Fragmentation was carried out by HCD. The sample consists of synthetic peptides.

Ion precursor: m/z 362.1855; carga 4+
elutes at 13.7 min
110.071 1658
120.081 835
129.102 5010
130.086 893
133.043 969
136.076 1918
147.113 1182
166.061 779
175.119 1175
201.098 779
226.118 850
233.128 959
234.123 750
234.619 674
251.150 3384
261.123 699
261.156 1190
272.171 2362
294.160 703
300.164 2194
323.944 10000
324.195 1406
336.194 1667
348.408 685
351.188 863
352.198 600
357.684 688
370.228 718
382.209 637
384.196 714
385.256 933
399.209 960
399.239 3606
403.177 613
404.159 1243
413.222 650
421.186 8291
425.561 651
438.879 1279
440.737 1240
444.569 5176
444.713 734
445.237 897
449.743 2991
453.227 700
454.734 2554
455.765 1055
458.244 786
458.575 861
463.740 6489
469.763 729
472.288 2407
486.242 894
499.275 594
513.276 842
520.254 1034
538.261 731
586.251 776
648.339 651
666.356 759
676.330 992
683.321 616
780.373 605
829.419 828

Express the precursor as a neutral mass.
1444.713 Da, i.e. (m/z − 1.00728) × 4.

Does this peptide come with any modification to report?
Yes. Reportable: carbamidomethylation on C10.

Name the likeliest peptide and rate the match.
IHTGEKPYVC[Carbamidomethyl]NK - almost certain, 99%

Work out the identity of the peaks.
110.07	immonium H
129.10	y1-H2O
130.09	y1-NH3
133.04	immonium C(cam)
136.08	immonium Y
147.11	y1
251.15	b2
261.16	y2
352.20	b3
357.68	parent-H2O++++
382.21	b7++
403.18	y3-H2O
404.16	y3-NH3
421.19	y3
454.73	y7++
463.74	b8++
513.28	b9++
520.25	y4
538.26	b5
648.34	b6-H2O
666.36	b6
683.32	y5
780.37	y6